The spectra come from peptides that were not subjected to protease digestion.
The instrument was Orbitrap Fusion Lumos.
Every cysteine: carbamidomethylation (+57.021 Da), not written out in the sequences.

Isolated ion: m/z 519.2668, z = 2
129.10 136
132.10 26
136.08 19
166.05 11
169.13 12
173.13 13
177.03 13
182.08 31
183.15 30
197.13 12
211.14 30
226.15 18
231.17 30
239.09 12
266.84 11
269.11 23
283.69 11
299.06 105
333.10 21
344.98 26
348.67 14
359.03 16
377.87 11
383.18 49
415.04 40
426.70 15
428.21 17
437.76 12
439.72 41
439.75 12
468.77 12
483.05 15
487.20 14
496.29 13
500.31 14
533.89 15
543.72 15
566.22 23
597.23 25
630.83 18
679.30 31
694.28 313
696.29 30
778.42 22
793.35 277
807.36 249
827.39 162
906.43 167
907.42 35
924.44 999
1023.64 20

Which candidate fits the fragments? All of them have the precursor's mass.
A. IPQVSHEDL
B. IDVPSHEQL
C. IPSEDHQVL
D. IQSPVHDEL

C, which is IPSEDHQVL. Ion types: b and y; matched: 5 for A, 3 for B, 9 for C and 3 for D.

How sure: very high
Fragment annotation:
132.10,y1
183.15,a2
211.14,b2
231.17,y2
496.29,y4
566.22,internal PSEDH
679.30,b6
694.28,internal PSEDHQ
807.36,b7
827.39,y7
906.43,b8
907.42,y8-NH3
924.44,y8